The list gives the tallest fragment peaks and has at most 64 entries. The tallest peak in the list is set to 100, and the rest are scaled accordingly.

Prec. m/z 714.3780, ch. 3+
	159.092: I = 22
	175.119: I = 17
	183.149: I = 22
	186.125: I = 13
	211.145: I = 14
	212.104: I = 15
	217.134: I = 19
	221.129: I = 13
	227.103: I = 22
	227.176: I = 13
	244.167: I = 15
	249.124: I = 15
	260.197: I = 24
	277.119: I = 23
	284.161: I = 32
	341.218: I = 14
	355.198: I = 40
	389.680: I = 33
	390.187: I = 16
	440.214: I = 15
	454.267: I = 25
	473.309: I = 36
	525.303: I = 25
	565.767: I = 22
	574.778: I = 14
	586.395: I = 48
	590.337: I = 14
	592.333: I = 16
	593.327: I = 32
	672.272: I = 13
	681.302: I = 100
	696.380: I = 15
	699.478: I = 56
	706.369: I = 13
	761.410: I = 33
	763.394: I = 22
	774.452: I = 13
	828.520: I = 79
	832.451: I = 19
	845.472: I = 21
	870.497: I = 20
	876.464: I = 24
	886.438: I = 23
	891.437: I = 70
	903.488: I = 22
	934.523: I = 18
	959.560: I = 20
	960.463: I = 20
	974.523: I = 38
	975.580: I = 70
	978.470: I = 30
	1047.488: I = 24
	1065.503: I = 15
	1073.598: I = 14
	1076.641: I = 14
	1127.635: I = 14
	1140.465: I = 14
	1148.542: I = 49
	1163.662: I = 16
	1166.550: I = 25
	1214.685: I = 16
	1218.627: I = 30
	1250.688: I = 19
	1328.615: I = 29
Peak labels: 159.092 imm W; 183.149 PI-CO internal; 211.145 PI internal; 212.104 PN internal; 221.129 TF-CO internal; 227.176 LI internal; 249.124 TF internal; 260.197 y2; 277.119 FE internal; 341.218 LIN internal; 473.309 y4; 586.395 y5; 681.302 b6; 699.478 y6; 828.520 y7; 891.437 b8; 960.463 b9-H2O; 975.580 y8; 978.470 b9; 1047.488 b10-H2O; 1065.503 b10; 1076.641 y9; 1148.542 b11-H2O; 1163.662 y10; 1166.550 b11
Putative IDs:
* WPNPDAPISSTFELINVIK (confidence 0.95)
Mods: none
Theoretical neutral mass: 2140.1205 Da
Backbone bonds with an ion: 10 of 18
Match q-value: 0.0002
Source protein: Receptor-type tyrosine-protein phosphatase gamma (PTPRG, P23470)
Residues: 1319-1337
Protein's organism: Homo sapiens

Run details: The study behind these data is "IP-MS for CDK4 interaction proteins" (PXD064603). The sample under study is from Homo sapiens. Recorded for this sample: strain: HEK-293T; material: cells; genotype: Flag-CDK4 overexpression; treatment: anti-Flag immunoprecipitation; time: 48 h after transfection; extract: Flag M2-agarose pull-down, SDS-PAGE. Protease used: trypsin. The peptide ions were fragmented by HCD; the mass spectrometer was Orbitrap Fusion Lumos.